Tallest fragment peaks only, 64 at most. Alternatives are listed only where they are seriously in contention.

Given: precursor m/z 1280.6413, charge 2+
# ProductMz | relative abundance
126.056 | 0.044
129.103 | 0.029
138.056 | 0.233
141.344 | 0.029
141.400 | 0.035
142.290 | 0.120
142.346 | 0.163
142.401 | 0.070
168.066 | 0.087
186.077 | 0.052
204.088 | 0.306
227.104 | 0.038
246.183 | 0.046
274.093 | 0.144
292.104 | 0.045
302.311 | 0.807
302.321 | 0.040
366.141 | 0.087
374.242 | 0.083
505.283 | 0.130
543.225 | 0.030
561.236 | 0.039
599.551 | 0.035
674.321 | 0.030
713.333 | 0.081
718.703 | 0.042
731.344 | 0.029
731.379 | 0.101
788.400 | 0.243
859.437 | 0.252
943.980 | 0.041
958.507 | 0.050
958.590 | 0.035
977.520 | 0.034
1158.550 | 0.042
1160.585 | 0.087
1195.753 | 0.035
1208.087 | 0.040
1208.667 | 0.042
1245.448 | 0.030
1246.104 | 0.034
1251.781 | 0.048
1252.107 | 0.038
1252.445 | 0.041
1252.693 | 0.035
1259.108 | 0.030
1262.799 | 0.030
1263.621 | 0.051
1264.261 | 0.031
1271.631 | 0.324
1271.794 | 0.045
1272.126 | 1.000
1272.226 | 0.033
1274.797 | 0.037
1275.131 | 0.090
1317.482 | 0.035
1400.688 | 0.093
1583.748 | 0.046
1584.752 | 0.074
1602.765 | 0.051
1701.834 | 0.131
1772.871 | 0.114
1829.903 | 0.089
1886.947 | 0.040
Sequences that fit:
#1 QMTEALGPSTIRDMAVAGPEMQVK (90%)
Molecular formula: C107H182N30O36S3
Monoisotopic mass: 2559.2495 Da
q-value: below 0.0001
From protein: Major vault protein (MVP, Q3SYU9)
Location: 797-820
Organism: Bos taurus
Annotated peaks: {"246.183": "y(2)", "374.242": "y(3)", "505.283": "y(4)", "731.379": "y(6)", "788.400": "y(7)", "859.437": "y(8)", "958.507": "y(9)", "1160.585": "y(11)", "1886.947": "y(18)", "943.980": "y(18)^2+", "561.236": "b(5)", "674.321": "b(6)", "731.344": "b(7)", "1400.688": "b(13)", "1602.765": "b(15)", "1701.834": "b(16)", "1772.871": "b(17)", "1829.903": "b(18)", "129.103": "y(1)-H2O", "1208.087": "y(23)-NH3^2+", "543.225": "b(5)-H2O", "713.333": "b(7)-H2O", "1584.752": "b(15)-H2O", "1271.631": "precursor-H2O^2+", "1272.126": "precursor-NH3^2+", "227.104": "int PE"}

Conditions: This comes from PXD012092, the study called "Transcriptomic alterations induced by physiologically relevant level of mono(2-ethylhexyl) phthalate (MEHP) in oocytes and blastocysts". The sample analysed here came from Bos taurus. Sample details: material: in vitro matured oocytes (pool of 200). Digested with trypsin. Instrument used: Q Exactive.